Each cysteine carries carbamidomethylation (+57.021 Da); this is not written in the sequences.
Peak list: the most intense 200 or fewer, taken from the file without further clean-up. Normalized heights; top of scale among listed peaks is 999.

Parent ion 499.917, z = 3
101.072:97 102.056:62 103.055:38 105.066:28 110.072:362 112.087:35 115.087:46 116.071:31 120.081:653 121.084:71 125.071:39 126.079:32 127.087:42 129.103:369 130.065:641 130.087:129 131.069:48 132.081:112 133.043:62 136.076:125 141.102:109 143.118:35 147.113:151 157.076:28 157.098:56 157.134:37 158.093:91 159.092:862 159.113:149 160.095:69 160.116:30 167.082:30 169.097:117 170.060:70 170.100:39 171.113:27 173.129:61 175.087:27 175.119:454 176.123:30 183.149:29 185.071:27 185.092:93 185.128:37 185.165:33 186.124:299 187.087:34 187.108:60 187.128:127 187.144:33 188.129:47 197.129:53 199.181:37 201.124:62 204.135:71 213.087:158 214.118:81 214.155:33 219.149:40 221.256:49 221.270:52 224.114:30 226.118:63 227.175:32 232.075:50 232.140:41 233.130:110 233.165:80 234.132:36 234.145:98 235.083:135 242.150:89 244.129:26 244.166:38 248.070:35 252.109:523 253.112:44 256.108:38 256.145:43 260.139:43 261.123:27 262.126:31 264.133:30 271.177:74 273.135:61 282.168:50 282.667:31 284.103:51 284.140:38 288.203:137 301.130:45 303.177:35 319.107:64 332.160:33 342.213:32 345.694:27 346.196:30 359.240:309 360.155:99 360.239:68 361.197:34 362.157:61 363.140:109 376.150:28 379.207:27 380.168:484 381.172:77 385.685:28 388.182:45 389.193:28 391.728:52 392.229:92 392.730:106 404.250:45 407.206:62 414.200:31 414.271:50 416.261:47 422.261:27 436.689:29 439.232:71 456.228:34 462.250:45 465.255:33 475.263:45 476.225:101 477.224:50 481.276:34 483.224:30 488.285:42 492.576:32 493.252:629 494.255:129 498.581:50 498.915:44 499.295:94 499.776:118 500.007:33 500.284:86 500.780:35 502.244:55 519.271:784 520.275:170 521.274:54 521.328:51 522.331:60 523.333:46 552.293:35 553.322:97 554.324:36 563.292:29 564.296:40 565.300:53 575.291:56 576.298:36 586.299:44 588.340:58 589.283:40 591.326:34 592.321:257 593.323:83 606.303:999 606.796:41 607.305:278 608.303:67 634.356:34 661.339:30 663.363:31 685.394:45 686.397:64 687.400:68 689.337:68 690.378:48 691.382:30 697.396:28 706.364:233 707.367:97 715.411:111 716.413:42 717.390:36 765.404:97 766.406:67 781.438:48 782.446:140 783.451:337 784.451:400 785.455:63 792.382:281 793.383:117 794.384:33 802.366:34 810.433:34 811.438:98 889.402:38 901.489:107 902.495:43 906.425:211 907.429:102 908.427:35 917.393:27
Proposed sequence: NHQLVNWSCALR
Confidence: confident
Other possibilities: n/a
Matched intensity: 51% | Species: Homo sapiens | Precursor neutral mass: 1496.729 Da | Residues the ladder does not order: N1-H2
Peak annotations:
| m/z | ion |
|---|---|
| 101.072 | Q immonium |
| 110.072 | H immonium |
| 112.087 | R-NH3 immonium |
| 133.043 | C(cam) immonium |
| 157.134 | int(AL-CO) |
| 158.093 | y1-NH3 |
| 159.092 | W immonium |
| 160.095 | W immonium M+1 |
| 175.119 | y1 |
| 176.123 | y1 M+1 |
| 185.128 | int(AL) |
| 186.124 | int(VN-CO) |
| 214.118 | int(VN) |
| 214.155 | int(QL-CO) |
| 224.114 | a2 |
| 232.075 | int(CA) |
| 235.083 | b2-NH3 |
| 242.150 | int(QL) |
| 248.070 | int(SC) |
| 252.109 | b2 |
| 253.112 | b2 M+1 |
| 260.139 | y4 2+ |
| 271.177 | y2-NH3 |
| 273.135 | int(NW-CO) |
| 288.203 | y2 |
| 301.130 | int(NW) |
| 319.107 | int(SCA) |
| 342.213 | y3-NH3 |
| 359.240 | y3 |
| 362.157 | b3-H2O |
| 363.140 | b3-NH3 |
| 379.207 | int(HQL) |
| 380.168 | b3 |
| 381.172 | b3 M+1 |
| 388.182 | y6-NH3 2+ |
| 465.255 | a4 |
| 476.225 | b4-NH3 |
| 477.224 | b4-NH3 M+1 |
| 493.252 | b4 |
| 494.255 | b4 M+1 |
| 502.244 | y4-NH3 |
| 519.271 | y4 |
| 520.275 | y4 M+1 |
| 521.274 | y4 M+2 |
| 575.291 | b5-NH3 |
| 576.298 | b5-NH3 M+1 |
| 589.283 | y5-NH3 |
| 592.321 | b5 |
| 593.323 | b5 M+1 |
| 606.303 | y5 |
| 607.305 | y5 M+1 |
| 608.303 | y5 M+2 |
| 689.337 | b6-NH3 |
| 706.364 | b6 |
| 707.367 | b6 M+1 |
| 792.382 | y6 |
| 793.383 | y6 M+1 |
| 794.384 | y6 M+2 |
| 889.402 | y7-NH3 |
| 906.425 | y7 |
| 907.429 | y7 M+1 |
| 908.427 | y7 M+2 |

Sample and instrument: Species of origin: Homo sapiens. Sample details: material: bladder tissue; method: LC-MS/MS, Q Exactive HF. Digested with trypsin. Fragmentation mode: HCD.